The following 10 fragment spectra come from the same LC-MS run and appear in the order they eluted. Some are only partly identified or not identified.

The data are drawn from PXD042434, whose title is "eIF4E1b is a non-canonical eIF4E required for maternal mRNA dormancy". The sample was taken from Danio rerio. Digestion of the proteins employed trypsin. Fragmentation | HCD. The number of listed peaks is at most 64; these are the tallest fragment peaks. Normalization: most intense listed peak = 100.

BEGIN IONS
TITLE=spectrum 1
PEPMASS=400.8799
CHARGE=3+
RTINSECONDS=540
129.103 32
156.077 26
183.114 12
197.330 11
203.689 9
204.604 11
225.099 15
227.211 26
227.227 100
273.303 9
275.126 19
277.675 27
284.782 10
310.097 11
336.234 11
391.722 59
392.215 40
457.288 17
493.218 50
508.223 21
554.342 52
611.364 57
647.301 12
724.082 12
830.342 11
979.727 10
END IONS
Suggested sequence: GSHGPGPGPGRPK (confidence 90%)
PTMs: none | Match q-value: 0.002
Ion assignments: 611.36 is y6, 554.34 is y5, 493.22 is b6, 129.10 is y1-18, 277.68 is y5^2+, 457.29 is y4

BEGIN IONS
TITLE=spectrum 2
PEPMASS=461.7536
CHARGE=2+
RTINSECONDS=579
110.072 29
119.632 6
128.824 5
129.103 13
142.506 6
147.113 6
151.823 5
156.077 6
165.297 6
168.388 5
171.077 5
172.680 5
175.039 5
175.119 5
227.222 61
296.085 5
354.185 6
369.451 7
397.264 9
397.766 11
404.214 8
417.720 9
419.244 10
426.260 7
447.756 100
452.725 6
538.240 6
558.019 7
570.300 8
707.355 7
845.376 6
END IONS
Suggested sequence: unidentified

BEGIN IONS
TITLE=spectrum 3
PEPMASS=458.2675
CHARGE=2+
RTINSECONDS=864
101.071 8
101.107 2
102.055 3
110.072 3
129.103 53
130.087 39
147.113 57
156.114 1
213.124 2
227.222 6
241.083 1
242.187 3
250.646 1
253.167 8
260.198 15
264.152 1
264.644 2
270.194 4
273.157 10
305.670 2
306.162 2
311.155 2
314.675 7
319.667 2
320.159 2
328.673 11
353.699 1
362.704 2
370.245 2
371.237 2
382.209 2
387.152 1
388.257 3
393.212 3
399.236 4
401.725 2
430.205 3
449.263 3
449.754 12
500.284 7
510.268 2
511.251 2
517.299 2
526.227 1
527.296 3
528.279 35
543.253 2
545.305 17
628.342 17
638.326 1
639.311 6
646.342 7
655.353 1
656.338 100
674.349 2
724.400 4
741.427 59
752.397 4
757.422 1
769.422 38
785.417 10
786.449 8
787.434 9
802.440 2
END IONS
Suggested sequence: IREEQLK (confidence 95%)
PTMs: none | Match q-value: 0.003
Ion assignments: 656.34 is b5, 741.43 is a6, 147.11 is y1, 129.10 is y1-18, 130.09 is y1-17, 769.42 is b6, 528.28 is b4, 628.34 is a5, 260.20 is y2, 449.75 is precursor-17^2+, 328.67 is b5^2+, 785.42 is y6-17, 101.07 is Q immonium, 253.17 is b2-17, 500.28 is a4, 646.34 is y5, 639.31 is b5-17, 270.19 is b2, 399.24 is b3, 752.40 is b6-17, 242.19 is y2-18, 102.06 is E immonium, 449.26 is precursor-18^2+, 388.26 is y3, 393.21 is y6-17^2+, 264.64 is b4^2+, 543.25 is int(REEQ), 101.11 is K immonium, 510.27 is b4-18, 802.44 is y6, 320.16 is b5-17^2+, 517.30 is y4, 370.25 is y3-18, 382.21 is b3-17, 401.73 is y6^2+, 319.67 is b5-18^2+, 511.25 is b4-17, 371.24 is a3, 638.33 is b5-18, 387.15 is int(EEQ)

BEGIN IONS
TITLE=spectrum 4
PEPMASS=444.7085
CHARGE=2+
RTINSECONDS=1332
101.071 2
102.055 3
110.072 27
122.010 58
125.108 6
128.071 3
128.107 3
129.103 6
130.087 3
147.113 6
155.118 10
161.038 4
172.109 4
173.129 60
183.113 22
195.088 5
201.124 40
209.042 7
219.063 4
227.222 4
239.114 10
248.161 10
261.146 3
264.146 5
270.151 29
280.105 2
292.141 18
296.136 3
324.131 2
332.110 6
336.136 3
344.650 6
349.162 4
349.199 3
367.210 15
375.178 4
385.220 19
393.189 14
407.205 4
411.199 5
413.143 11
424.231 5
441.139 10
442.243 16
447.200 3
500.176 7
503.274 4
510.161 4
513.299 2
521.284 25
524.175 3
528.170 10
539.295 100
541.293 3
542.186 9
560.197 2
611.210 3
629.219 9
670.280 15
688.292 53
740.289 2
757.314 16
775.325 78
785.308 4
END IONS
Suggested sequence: LSC[+45.9877]PGHTK (confidence 90%)
Ion assignments: 539.30 is y5, 775.33 is y7, 173.13 is a2, 688.29 is y6, 201.12 is b2, 270.15 is y5^2+, 110.07 is H immonium, 521.28 is y5-18, 183.11 is b2-18, 385.22 is y3, 292.14 is int(PGH), 757.31 is y7-18, 442.24 is y4, 670.28 is y6-18, 367.21 is y3-18, 393.19 is int(PGHT), 441.14 is int(C[+45.9877]PGH), 248.16 is y2, 239.11 is int(HT), 332.11 is b3-18, 344.65 is y6^2+, 147.11 is y1, 129.10 is y1-18, 424.23 is y4-18, 195.09 is int(GH), 261.15 is y5-18^2+, 336.14 is y6-17^2+, 130.09 is y1-17, 296.14 is int(GHT)

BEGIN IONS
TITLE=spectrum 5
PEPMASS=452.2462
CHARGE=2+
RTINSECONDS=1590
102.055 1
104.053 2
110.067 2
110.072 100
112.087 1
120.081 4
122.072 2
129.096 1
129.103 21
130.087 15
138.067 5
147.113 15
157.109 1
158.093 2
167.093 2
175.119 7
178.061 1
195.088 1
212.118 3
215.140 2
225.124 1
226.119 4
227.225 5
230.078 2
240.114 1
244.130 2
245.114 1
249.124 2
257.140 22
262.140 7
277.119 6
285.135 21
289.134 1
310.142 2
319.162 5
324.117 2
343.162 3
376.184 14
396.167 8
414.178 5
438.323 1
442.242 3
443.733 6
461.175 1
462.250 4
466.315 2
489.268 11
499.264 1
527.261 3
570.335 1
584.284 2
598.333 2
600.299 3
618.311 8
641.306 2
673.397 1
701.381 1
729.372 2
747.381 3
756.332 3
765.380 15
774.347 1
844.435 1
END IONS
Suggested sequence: RGIDGVMR (confidence 70%)
Ion assignments: 175.12 is y1, 443.73 is precursor-17^2+, 462.25 is y4, 747.38 is y7, 442.24 is b4, 598.33 is b6, 158.09 is y1-17, 104.05 is M immonium, 729.37 is b7, 701.38 is a7, 499.26 is b5, 289.13 is y2-17, 112.09 is R-17 immonium, 570.34 is a6, 157.11 is y1-18
Apparently also in the isolation window: HFELGGDK/2 at m/z 451.72, with 147.11 is y1, 262.14 is y2, 285.14 is b2, 319.16 is y3, 376.18 is y4, 414.18 is b3, 489.27 is y5, 527.26 is b4, 584.28 is b5, 618.31 is y6, 641.31 is b6, 756.33 is b7, 765.38 is y7

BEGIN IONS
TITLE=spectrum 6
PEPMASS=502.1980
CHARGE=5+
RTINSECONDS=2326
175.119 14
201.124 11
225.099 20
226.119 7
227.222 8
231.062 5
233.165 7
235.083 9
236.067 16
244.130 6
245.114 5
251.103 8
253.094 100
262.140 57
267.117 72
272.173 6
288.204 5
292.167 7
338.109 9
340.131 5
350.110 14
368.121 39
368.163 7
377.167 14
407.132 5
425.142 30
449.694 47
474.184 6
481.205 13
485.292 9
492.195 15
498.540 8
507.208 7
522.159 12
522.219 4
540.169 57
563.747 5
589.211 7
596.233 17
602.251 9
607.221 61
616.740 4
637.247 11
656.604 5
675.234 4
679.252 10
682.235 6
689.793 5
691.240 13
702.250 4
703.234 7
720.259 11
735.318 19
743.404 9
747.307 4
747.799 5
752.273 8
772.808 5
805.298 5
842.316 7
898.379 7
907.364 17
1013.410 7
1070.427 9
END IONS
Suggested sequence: no reliable match

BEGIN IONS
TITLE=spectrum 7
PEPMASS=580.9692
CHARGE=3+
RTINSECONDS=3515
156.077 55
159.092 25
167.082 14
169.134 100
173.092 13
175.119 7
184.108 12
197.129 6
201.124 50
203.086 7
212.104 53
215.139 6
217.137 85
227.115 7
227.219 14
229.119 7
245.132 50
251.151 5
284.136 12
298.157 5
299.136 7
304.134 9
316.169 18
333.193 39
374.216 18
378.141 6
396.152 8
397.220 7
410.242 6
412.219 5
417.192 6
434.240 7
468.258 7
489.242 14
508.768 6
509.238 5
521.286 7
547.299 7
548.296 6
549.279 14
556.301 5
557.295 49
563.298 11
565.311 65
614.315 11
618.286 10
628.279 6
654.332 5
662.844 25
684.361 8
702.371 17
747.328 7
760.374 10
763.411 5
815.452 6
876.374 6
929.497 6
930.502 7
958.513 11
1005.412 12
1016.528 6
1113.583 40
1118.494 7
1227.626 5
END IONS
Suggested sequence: unidentified

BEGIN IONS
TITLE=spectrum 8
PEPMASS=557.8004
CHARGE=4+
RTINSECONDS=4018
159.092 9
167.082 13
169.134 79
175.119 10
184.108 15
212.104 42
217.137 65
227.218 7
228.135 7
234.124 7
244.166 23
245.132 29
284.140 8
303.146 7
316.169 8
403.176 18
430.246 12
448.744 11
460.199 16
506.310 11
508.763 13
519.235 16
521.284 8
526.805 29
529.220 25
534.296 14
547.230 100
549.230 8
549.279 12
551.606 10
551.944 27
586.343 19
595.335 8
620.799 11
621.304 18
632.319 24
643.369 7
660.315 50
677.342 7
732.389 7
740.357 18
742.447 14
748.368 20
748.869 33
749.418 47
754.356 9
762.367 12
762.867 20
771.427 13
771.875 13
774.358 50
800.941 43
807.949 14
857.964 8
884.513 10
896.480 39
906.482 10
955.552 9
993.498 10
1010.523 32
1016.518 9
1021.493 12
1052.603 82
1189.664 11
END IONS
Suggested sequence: LMATPNPSNLHPALGAHFIAR (confidence 98%)
PTMs: none | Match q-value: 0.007 | Source protein: RNA-binding protein, mRNA-processing factor 2a (rbpms2a, Q6DH13)
Ion assignments: 1052.60 is y10, 217.14 is a2, 800.94 is y15^2+, 526.81 is y10^2+, 245.13 is b2, 534.30 is y15^3+, 771.43 is y7, 549.28 is int(PSNLH), 506.31 is y4, 1189.66 is y11, 884.51 is y8, 175.12 is y1, 906.48 is y17^2+, 955.55 is y9, 595.34 is y11^2+, 316.17 is b3, 857.96 is y16^2+, 643.37 is y5
Apparently also in the isolation window: RMDGSLNFYRPWK/3 at m/z 557.28, with 403.18 is b3, 430.25 is y3, 460.20 is b4, 547.23 is b5, 660.32 is b6, 774.36 is b7, 896.48 is y6, 1010.52 is y7

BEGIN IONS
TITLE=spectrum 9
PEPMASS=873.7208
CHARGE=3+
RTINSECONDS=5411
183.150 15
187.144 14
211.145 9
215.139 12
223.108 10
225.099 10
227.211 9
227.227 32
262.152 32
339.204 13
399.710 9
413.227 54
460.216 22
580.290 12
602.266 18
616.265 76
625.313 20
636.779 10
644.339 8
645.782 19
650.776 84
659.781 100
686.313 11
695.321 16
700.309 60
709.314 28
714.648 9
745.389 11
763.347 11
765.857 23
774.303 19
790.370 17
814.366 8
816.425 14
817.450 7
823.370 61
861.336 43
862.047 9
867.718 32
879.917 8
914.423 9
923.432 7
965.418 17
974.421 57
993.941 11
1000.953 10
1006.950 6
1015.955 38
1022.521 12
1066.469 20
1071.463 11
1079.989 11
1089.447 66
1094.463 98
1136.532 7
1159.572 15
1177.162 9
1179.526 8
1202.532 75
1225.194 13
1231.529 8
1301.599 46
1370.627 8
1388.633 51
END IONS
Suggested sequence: RSTDIATAC[+45.9877]EHSVLDLSC[+45.9877]PDHTR (confidence 90%)
Ion assignments: 659.78 is b12^2+, 1094.46 is b10, 650.78 is b12-18^2+, 616.27 is b11^2+, 1202.53 is y10, 1089.45 is y9, 823.37 is b15^2+, 700.31 is b13-18^2+, 974.42 is y8, 413.23 is y3, 1388.63 is y12, 1301.60 is y11, 861.34 is y7, 867.72 is precursor-18^3+, 709.31 is b13^2+, 765.86 is b14^2+, 460.22 is b4, 1066.47 is a10, 625.31 is y5, 774.30 is y6, 965.42 is b9, 816.43 is b8, 1071.46 is y19-18^2+, 745.39 is b7, 686.31 is y12-17^2+, 763.35 is y13^2+, 225.10 is int(HS), 914.42 is b17-18^2+, 399.71 is b8-18^2+, 879.92 is b16^2+, 1231.53 is b11, 1370.63 is y12-18, 814.37 is b15-18^2+, 644.34 is b6, 923.43 is b17^2+

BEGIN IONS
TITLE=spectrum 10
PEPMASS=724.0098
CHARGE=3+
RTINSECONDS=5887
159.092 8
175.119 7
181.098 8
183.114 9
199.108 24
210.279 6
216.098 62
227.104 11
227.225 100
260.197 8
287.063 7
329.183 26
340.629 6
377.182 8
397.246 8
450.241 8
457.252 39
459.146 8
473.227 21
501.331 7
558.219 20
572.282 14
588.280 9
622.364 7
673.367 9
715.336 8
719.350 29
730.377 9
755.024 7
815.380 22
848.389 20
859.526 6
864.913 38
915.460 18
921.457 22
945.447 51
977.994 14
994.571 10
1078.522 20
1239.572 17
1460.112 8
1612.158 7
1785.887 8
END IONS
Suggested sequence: ISYSHLVDYFPEFDGPQR (confidence 90%)
PTMs: none | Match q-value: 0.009 | Source protein: Guanine nucleotide-binding protein subunit alpha-11b isoform X1 (gna11b, A0AC58GRK9)
Ion assignments: 945.45 is y8, 457.25 is y4, 719.35 is y6, 473.23 is y8^2+, 848.39 is y7, 1078.52 is b9, 915.46 is b8, 572.28 is y5, 588.28 is b5, 183.11 is b2-18, 175.12 is y1